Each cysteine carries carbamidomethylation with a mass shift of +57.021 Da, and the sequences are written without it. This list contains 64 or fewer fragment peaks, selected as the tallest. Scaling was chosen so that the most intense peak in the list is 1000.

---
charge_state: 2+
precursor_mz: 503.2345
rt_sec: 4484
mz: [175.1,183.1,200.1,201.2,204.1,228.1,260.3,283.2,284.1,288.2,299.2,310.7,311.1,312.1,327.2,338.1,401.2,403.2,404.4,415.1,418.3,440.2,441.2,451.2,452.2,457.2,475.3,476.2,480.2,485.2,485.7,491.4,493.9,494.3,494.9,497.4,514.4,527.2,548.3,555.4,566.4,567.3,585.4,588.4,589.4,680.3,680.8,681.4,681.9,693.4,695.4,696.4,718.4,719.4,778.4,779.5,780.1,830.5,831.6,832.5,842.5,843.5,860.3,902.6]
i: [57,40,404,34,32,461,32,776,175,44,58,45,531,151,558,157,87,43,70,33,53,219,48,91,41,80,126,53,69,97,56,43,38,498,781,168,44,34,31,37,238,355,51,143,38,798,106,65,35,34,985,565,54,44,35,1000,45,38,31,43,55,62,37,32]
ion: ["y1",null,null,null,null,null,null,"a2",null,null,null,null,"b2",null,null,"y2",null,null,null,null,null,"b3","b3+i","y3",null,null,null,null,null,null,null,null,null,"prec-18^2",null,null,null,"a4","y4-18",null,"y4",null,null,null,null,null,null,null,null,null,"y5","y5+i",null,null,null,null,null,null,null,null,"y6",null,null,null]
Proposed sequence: YFEDLYR
Posterior probability: 99%
Other contenders: nothing close
Mods: none
Error: -5.9 ppm
Explained intensity: 38%
Backbone bonds with an ion: 6 of 6
Observed mass: 1004.454 Da

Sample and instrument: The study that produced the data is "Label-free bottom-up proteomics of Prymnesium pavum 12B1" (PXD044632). Sampled organism(s): Prymnesium parvum. Bottom-up label-free proteomics of the haptophyte alga Prymnesium parvum strain 12B1, aimed at finding tryptic peptides that confirm expression of the putative giant PKZILLA polyketide synthase proteins. One cell pellet was digested and injected three times as technical replicates. Conditions of this sample: strain: 12B1; material: lyophilized cell pellet; extract: tryptic peptides (urea/SDS lysate). Protease for the digest: trypsin. The measurements used Orbitrap Fusion as the mass spectrometer and CID for fragmentation. Fragment masses are of low resolution, good to about 0.5 m/z.